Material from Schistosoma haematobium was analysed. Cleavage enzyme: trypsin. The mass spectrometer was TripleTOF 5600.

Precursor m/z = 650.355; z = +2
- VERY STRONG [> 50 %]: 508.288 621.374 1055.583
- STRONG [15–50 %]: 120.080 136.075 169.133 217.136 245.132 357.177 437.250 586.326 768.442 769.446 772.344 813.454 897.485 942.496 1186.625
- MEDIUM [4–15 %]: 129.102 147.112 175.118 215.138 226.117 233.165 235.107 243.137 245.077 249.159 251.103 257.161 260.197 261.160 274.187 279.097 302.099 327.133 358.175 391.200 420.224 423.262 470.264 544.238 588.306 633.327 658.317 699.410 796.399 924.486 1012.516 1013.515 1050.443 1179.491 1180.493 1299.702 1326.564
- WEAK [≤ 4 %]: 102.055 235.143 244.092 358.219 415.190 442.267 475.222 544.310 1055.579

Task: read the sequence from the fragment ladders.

Precursor m/z 650.355 at 2+ works out to 1298.695 Da neutral mass.

Series: y; read from: C-terminus; start: water plus a proton (19.018):
y1 147.112: +128.094 = K
y2 260.197: +113.085 = L/I
y3 423.262: +163.065 = Y
y4 586.326: +163.064 = Y
y5 699.410: +113.084 = L/I
y6 813.454: +114.044 = N
y7 942.496: +129.042 = E
y8 1055.579: +113.083 = L/I
y9 1186.625: +131.046 = M
Spacing between the final y ion and MH+: 113.08 = L/I

b series read N-terminus first; origin at a proton (1.007):
b2 245.132: +244.125 = a mass that would fit F + P, or L/I + M
b3 358.219: +113.087 = L/I

LMLENLYYLK is the matched peptide, and its calculated mass is 1298.694 Da. The ladders do not distinguish L from I.

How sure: 99%
Annotated peaks:
147.112 → y1+
260.197 → y2+
423.262 → y3+
586.326 → y4+
699.410 → y5+
813.454 → y6+
942.496 → y7+
1055.579 → y8+
1186.625 → y9+
245.132 → b2+
358.219 → b3+
129.102 → y1-H2O+
924.486 → y7-H2O+
217.136 → a2+
1299.702 → precursor+
357.177 → LEN internal
391.200 → NLY internal
470.264 → LENL internal
102.055 → E immonium
136.075 → Y immonium